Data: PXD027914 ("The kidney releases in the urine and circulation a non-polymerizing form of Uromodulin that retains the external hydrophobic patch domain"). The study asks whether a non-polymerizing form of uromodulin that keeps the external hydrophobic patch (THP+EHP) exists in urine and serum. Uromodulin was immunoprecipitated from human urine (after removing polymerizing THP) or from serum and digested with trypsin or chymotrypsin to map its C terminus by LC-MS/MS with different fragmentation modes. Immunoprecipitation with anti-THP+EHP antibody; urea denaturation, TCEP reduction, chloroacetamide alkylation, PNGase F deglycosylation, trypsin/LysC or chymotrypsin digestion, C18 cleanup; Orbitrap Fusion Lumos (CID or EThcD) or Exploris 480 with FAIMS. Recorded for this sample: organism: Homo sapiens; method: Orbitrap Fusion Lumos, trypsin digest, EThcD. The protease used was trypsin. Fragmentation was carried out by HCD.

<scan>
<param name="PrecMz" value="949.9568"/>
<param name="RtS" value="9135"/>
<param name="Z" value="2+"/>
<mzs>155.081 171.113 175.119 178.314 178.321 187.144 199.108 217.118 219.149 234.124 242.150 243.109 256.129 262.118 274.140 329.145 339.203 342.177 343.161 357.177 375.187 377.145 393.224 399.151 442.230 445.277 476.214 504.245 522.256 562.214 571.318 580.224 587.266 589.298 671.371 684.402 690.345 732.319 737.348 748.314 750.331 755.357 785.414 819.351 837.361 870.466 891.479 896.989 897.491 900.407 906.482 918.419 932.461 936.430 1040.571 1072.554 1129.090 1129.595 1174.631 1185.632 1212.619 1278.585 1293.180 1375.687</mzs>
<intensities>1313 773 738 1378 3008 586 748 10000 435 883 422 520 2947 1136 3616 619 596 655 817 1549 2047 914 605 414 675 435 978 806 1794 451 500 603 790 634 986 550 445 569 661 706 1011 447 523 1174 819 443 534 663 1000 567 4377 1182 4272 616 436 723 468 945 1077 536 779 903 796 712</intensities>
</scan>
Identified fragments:
217.118 → y2 +PT
274.140 → y3 +G
375.187 → y4 +T
522.256 → y5 +F
171.113 → b2 +AV
242.150 → b3 +A
357.177 → b4 +D
587.266 → b6 +TE
750.331 → b7 +Y
837.361 → b8 +S
936.430 → b9 +V
1278.585 → b12 +LND
199.108 → y2-H2O
256.129 → y3-H2O
504.245 → y5-H2O
732.319 → b7-H2O
819.351 → b8-H2O
918.419 → b9-H2O
155.081 → int. GP
329.145 → int. NDV
343.161 → int. LND
442.230 → int. VLND
476.214 → int. NDVF
Candidate peptides:
1. AVADTEYSVLNDVFTGPT (confidence 99%)
Chemical formula: C84H127N19O31 | Calculated mass: 1897.8945 Da | Mass error: +2.4 ppm | Bonds covered: 12 of 17 | Measured neutral mass: 1897.899 Da | Cleavage: one end was not made by the enzyme | Order not fixed by the main ion series: A1-V2, T5-E6, L10-D12, P17-T18